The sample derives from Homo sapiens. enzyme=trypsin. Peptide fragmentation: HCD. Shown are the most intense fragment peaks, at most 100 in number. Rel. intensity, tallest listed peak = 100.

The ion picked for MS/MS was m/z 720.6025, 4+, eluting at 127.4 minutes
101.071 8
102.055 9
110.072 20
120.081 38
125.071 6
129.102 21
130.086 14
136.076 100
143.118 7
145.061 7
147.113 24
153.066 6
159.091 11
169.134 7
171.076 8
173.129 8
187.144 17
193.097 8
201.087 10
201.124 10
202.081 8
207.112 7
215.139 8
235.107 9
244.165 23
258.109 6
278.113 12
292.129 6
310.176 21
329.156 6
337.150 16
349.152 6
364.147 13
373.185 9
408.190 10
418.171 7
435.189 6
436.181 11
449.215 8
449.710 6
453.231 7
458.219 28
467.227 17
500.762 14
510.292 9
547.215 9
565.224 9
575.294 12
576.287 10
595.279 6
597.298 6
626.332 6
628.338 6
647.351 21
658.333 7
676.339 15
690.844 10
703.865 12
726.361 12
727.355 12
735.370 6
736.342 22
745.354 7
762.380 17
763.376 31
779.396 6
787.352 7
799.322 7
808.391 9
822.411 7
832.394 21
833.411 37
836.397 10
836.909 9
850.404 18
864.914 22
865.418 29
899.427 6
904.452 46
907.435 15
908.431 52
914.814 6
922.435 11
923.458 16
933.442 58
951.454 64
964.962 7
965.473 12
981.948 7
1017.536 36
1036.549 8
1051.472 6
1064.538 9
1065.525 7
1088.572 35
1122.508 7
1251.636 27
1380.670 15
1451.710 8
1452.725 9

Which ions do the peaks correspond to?
mz,ion
147.11,y1
310.18,y2
510.29,y4
647.35,y5
762.38,y6
833.41,y7
904.45,y8
1017.54,y9
1088.57,y10
1251.64,y11
1380.67,y12
690.84,y12(2+)
1451.71,y13
726.36,y13(2+)
836.40,y15(2+)
864.91,y16(2+)
908.43,y17(2+)
329.16,b3
575.29,b5
676.34,b6
763.38,b7
850.40,b8
951.45,b9
1064.54,b10
576.29,b11(2+)
129.10,y1-H2O
130.09,y1-NH3
500.76,y9-NH3(2+)
899.43,y17-H2O(2+)
658.33,b6-H2O
373.19,b7-H2O(2+)
832.39,b8-H2O
933.44,b9-H2O
467.23,b9-H2O(2+)
145.06,a2
822.41,a8
923.46,a9
173.13,int(IS-CO)
187.14,int(TI-CO)
201.09,int(AE)
201.12,int(IS)
202.08,int(SGG)
207.11,int(YA-CO)
215.14,int(TI)
235.11,int(YA)
258.11,int(AAD)
278.11,int(GGY)
292.13,int(GYA)
349.15,int(GGYA)
435.19,int(AEYA)
102.06,Imm-E
110.07,Imm-H
120.08,Imm-F
136.08,Imm-Y
865.42,y16(2+) isotope
1452.73,y13 isotope

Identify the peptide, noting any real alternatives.
GDRVFTSSTISGGYAEYALAADHTVYK
Confidence: 99%

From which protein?
Quinone oxidoreductase (CRYZ, Q08257), residues 90 to 116.

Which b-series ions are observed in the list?
b3, b5, b6, b7, b8, b9, b10 and b11.